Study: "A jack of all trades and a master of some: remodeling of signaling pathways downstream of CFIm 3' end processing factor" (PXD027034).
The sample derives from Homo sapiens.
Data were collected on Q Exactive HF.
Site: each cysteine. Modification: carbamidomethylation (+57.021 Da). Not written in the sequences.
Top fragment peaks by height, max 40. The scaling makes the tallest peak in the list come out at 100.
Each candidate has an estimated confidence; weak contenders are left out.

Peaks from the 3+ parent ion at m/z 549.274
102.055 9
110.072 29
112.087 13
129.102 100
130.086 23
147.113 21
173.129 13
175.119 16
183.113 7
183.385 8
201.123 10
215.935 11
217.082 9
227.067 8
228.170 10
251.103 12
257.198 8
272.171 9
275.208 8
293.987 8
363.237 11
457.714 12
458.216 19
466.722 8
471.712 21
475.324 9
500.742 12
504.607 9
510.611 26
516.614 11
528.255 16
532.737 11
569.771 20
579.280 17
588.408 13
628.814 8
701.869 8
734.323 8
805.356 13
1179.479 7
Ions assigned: none made
Suggested sequence: no confident match
Measured neutral mass: 1644.800 Da